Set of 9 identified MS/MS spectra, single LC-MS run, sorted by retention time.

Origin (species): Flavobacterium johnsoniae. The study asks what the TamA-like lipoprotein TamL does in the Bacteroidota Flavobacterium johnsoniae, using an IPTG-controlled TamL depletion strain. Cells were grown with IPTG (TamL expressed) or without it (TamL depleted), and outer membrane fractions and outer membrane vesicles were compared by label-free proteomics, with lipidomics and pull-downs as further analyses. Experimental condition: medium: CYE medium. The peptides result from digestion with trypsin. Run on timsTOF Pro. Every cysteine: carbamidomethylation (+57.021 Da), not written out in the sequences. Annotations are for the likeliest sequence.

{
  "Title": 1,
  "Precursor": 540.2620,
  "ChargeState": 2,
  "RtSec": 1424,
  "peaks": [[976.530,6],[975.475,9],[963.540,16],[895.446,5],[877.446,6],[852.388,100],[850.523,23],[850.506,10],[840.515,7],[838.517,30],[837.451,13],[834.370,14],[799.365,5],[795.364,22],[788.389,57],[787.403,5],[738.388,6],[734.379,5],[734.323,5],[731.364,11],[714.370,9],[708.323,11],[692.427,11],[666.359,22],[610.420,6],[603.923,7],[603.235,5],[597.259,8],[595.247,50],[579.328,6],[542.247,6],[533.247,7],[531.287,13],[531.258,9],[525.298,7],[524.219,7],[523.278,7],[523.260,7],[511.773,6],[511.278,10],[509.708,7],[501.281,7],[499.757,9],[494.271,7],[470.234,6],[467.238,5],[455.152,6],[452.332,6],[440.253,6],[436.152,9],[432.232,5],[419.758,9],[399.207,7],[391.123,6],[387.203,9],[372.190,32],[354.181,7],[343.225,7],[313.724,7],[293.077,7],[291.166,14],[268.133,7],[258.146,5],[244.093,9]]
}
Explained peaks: {"y4": 524.219, "y5 +A": 595.247, "y6 +I": 708.323, "y7 +S": 795.364, "y8 +G": 852.388, "b4": 372.190, "y7-CH4SO": 731.364, "y8-CH4SO": 788.389, "y8-H2O": 834.370, "b3-NH3": 268.133, "b4-H2O": 354.181, "p-H2O(2+)": 531.258, "int. LGS": 258.146}
First choice: NLGSIADM[Oxidation]SR, near certain, 99%
Modifications: oxidation on M8 | Calculated mass: 1078.5077 Da | Share of listed intensity explained: 43% | Neutral mass: 1078.509 Da

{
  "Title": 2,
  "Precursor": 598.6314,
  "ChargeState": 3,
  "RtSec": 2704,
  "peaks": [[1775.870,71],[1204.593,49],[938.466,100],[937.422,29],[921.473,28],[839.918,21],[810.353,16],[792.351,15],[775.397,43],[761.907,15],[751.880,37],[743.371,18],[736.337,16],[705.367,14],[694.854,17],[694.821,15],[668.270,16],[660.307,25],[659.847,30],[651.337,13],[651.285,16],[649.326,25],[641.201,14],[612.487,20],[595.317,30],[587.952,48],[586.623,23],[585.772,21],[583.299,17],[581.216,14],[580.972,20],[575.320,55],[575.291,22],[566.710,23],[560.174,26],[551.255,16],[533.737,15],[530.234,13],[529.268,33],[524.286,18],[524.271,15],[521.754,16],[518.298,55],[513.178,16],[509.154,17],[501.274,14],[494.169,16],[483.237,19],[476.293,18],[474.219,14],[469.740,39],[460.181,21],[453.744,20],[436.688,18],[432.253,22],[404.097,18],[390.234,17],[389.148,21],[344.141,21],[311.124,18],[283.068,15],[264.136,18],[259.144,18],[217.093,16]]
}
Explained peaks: {"y4": 390.234, "y5 +Q": 518.298, "y10(2+)": 529.268, "y11 +F": 1204.593, "y13(2+) +AL": 694.854, "y14(2+) +N": 751.880, "y5-NH3": 501.274, "y14-NH3(2+)": 743.371, "b3-NH3": 389.148, "b4-NH3": 460.181, "b9-NH3(2+)": 530.234, "a2": 264.136}
First choice: QYNALFHSDTVQSVGK, very likely, 90%
Modifications: none | Calculated mass: 1792.8744 Da | Share of listed intensity explained: 20% | Neutral mass: 1792.872 Da

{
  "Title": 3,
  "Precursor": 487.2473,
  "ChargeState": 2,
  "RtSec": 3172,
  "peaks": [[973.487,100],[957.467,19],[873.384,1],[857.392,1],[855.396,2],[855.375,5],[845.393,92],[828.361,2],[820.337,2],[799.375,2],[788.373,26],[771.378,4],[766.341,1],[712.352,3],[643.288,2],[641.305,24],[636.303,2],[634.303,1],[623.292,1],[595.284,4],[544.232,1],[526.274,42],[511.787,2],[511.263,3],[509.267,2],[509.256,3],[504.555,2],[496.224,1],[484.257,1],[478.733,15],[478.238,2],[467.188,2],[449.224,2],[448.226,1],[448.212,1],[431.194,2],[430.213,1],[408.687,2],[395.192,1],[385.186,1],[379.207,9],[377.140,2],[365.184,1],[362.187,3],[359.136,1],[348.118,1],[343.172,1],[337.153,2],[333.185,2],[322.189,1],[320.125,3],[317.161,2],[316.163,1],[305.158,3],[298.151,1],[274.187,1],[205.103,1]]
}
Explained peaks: {"y2 +FR": 322.189, "y3 +G": 379.207, "y4 +F": 526.274, "y5 +D": 641.305, "y6 +F": 788.373, "y7 +G": 845.393, "b4": 448.226, "b5 +F": 595.284, "b5(2+)": 298.151, "b7 +GF": 799.375, "y2-NH3": 305.158, "y3-NH3": 362.187, "y4-NH3": 509.256, "y5-H2O": 623.292, "y7-NH3": 828.361, "b3-NH3": 316.163, "b4-H2O": 430.213, "b4-NH3": 431.194, "b6-H2O": 634.303, "a7": 771.378, "p-H2O(2+)": 478.238, "p-NH3(2+)": 478.733, "p": 973.487, "int. GFD": 320.125}
First choice: KGFDFGFR, near certain, 99%
Modifications: none | Calculated mass: 972.4818 Da | Share of listed intensity explained: 82% | Neutral mass: 972.480 Da

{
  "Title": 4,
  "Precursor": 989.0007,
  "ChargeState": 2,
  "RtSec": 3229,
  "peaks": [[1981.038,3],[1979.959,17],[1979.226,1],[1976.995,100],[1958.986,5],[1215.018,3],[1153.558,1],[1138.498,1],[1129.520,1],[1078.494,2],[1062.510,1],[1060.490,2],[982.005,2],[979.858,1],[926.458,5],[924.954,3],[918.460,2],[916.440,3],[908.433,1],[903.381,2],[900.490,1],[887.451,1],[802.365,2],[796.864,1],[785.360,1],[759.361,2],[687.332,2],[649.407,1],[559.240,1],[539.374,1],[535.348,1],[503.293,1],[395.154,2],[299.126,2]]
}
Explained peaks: {"y5": 649.407, "y15(2+)": 924.954, "b6": 687.332, "b7 +D": 802.365, "b9 +LY": 1078.494, "y15-NH3(2+)": 916.440, "b9-H2O": 1060.490, "p": 1976.995}
First choice: KQETEADLYSYNFLKK, very likely, 90%
Modifications: none | Calculated mass: 1975.9891 Da | Share of listed intensity explained: 64% | Neutral mass: 1975.987 Da

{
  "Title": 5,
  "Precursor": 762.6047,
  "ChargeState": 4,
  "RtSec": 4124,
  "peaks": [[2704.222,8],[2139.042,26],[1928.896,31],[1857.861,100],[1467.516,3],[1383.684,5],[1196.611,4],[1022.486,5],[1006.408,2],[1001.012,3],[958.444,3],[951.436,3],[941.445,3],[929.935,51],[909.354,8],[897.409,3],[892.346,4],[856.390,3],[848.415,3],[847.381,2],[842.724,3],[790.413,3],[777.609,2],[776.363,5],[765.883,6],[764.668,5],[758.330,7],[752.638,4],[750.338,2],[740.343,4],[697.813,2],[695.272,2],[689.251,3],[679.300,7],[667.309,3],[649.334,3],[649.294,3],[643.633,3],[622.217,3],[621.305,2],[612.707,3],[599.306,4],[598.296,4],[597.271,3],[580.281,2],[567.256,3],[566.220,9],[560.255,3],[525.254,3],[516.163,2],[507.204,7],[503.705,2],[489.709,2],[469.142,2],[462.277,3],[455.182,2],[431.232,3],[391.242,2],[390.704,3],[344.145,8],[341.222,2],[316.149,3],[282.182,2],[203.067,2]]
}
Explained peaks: {"y3 +LMK": 391.242, "y10(2+)": 598.296, "y12 +ST": 1383.684, "y13(2+) +F": 765.883, "y16 +PDD": 1857.861, "y17 +A": 1928.896, "y17(3+)": 643.633, "y19 +PL": 2139.042, "y24": 2704.222, "b3 +DDI": 344.145, "b4 +Y": 507.204, "b8": 909.354, "b9 +P": 1006.408, "b8-NH3": 892.346, "a2": 203.067, "a3": 316.149, "p-NH3(4+)": 758.330, "int. PLA": 282.182}
First choice: DDIYSSNNPLAPDDFSTPAFSQHHLMK, very likely, 90%
Modifications: none | Calculated mass: 3046.3767 Da | Share of listed intensity explained: 54% | Neutral mass: 3046.390 Da

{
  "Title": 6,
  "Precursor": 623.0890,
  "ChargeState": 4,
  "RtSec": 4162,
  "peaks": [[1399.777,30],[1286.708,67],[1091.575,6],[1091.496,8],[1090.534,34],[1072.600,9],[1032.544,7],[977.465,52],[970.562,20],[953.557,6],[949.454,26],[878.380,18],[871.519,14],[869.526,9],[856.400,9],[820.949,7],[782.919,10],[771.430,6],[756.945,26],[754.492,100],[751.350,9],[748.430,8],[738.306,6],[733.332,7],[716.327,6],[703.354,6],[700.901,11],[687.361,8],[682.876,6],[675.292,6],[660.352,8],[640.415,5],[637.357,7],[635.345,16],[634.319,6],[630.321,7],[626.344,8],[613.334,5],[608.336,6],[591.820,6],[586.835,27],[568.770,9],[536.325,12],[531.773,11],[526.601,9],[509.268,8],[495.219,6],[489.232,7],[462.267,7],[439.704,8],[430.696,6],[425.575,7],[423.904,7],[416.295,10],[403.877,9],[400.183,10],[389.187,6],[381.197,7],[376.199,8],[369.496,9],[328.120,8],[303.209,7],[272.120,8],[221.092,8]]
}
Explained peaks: {"y2 +KR": 303.209, "y3 +L": 416.295, "y6 +PQL": 754.492, "y7 +D": 869.526, "y8 +T": 970.562, "y10(2+) +TT": 586.835, "y11 +N": 1286.708, "y12 +I": 1399.777, "y13(2+) +L": 756.945, "b6": 634.319, "b8 +DE": 878.380, "b8(2+)": 439.704, "b9 +V": 977.465, "b9(2+)": 489.232, "b10 +L": 1090.534, "y5-NH3": 640.415, "y8-NH3": 953.557, "y11-NH3(2+)": 635.345, "y13-NH3(2+)": 748.430, "b3-H2O": 389.187, "b8-H2O(2+)": 430.696}
First choice: YKDGGIDEVLINTTTDPQLLKR, near certain, 99%
Modifications: none | Calculated mass: 2488.3173 Da | Share of listed intensity explained: 57% | Neutral mass: 2488.327 Da

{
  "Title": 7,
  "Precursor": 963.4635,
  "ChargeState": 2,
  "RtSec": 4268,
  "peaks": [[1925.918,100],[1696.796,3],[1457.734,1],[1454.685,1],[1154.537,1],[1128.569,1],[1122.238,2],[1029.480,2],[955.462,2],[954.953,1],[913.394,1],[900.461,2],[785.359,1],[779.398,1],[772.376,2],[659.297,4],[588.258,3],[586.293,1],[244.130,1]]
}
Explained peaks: {"y7": 913.394, "y10 +GAL": 1154.537, "y15": 1696.796, "b5": 588.258, "b6 +A": 659.297, "b7 +L": 772.376, "p-NH3(2+)": 954.953, "p-NH3(2+) iso1": 955.462}
First choice: TQDKDALGALEMEFETK, very likely, 90%
Modifications: none | Calculated mass: 1924.9088 Da | Share of listed intensity explained: 14% | Neutral mass: 1924.912 Da

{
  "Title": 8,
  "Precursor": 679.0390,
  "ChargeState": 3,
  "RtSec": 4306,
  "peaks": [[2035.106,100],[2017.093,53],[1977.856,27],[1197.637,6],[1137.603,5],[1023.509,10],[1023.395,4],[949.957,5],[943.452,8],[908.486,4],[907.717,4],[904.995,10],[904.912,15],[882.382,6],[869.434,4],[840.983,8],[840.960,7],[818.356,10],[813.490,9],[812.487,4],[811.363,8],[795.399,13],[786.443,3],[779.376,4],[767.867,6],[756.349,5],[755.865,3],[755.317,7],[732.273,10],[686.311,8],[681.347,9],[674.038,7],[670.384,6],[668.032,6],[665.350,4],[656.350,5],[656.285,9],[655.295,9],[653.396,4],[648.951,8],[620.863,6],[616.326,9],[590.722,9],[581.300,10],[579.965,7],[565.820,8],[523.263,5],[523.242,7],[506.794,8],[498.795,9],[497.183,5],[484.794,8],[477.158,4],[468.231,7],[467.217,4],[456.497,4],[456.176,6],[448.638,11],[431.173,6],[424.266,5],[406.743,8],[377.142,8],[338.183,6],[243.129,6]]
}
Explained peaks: {"y2 +YR": 338.183, "y3 +E": 467.217, "y5 +TL": 681.347, "y6 +N": 795.399, "y7 +L": 908.486, "y8 +D": 1023.509, "b7": 812.487, "b7(2+)": 406.743, "b11(2+)": 620.863, "b15-NH3(2+)": 840.960, "p": 2035.106}
First choice: KVDKDILSLDLNTLEYR, very likely, 90%
Modifications: none | Calculated mass: 2034.0997 Da | Share of listed intensity explained: 29% | Neutral mass: 2034.095 Da

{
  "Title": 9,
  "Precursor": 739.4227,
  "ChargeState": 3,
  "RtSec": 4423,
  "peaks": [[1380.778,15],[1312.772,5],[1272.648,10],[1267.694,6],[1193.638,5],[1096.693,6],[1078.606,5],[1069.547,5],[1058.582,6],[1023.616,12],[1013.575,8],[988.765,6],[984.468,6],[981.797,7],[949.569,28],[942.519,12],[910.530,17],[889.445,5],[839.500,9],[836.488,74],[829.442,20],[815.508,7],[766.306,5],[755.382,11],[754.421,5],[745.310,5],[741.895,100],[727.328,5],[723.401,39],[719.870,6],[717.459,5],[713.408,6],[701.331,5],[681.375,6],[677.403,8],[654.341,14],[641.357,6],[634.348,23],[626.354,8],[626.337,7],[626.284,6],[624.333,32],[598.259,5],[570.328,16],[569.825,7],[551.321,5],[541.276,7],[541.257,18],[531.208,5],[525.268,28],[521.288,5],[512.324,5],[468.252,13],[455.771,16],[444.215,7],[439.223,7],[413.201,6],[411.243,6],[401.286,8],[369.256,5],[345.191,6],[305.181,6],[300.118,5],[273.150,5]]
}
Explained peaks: {"y3 +GTK": 305.181, "y4 +Y": 468.252, "y5 +G": 525.268, "y6 +V": 624.333, "y7 +V": 723.401, "y8 +I": 836.488, "y9 +I": 949.569, "y10 +E": 1078.606, "y11 +D": 1193.638, "b8": 839.500, "b9 +A": 910.530, "b9(2+)": 455.771, "b10 +L": 1023.616, "b11(2+) +D": 569.825, "b12 +E": 1267.694, "b12(2+)": 634.348, "b13 +I": 1380.778, "b8-H2O(2+)": 411.243}
First choice: VVLKPSSQALDEIIVVGYGTK, near certain, 99%
Modifications: none | Calculated mass: 2215.2464 Da | Share of listed intensity explained: 45% | Neutral mass: 2215.246 Da